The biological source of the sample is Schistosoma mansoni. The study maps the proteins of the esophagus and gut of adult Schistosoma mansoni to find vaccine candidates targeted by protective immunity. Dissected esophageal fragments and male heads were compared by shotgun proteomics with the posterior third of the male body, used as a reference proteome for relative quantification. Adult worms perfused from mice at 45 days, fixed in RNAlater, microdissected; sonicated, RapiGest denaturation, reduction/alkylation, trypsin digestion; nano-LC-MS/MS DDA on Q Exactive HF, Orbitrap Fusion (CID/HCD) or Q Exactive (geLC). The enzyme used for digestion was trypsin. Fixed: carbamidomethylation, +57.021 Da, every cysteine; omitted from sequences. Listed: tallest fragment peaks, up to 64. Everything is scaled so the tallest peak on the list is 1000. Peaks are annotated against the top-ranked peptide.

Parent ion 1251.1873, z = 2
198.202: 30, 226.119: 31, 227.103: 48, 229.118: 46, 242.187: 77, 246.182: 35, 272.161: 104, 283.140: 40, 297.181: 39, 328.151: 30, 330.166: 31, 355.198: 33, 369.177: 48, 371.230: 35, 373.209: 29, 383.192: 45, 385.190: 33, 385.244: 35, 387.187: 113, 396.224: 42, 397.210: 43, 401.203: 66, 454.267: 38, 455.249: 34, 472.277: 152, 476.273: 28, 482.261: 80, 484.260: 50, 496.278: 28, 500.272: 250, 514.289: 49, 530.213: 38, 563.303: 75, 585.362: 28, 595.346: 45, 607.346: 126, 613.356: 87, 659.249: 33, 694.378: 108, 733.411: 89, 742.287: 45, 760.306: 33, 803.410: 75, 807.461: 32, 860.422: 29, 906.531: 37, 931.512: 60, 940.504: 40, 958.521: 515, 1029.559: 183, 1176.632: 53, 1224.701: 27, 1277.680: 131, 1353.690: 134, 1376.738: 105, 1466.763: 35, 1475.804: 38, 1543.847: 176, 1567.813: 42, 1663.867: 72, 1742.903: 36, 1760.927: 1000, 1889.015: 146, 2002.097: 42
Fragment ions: internal PQ = 226.119; b2 = 229.118; internal IK = 242.187; y2 = 246.182; internal TGI = 272.161; internal PQG = 283.140; b3 = 330.166; b4-H2O = 369.177; internal PGMV = 385.190; internal TGII = 385.244; b4 = 387.187; internal PQGL = 396.224; internal ETGI = 401.203; a5 = 472.277; y4 = 476.273; b5-H2O = 482.261; internal PGMVV = 484.260; b5 = 500.272; y5 = 563.303; a6 = 585.362; b6-H2O = 595.346; b6 = 613.356; y7 = 733.411; y9-H2O = 940.504; y9 = 958.521; y10 = 1029.559; y11 = 1176.632; b12 = 1224.701; y12 = 1277.680; y13 = 1376.738; y14 = 1475.804; b15 = 1543.847; y16 = 1663.867; y17-H2O = 1742.903; y17 = 1760.927; y18 = 1889.015; y19 = 2002.097
Leading candidate: VETGIIKPGMVVTFAPQGLSTEVK
Estimated probability: 0.99
Modifications: none; Theoretical neutral mass: 2500.3611 Da; Error: -0.4 ppm; Matched intensity: 76%; Bond coverage: 17 of 23; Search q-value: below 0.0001; Protein's organism: Schistosoma mansoni; Observed mass: 2500.360 Da
Probable second peptide in the scan: YLPETSDETIGSTSDVISPLSYK (2+, m/z 1251.60): y3 = 397.210; y5 = 607.346; y6 = 694.378; y7 = 807.461; y8 = 906.531; y13 = 1353.690; y15 = 1567.813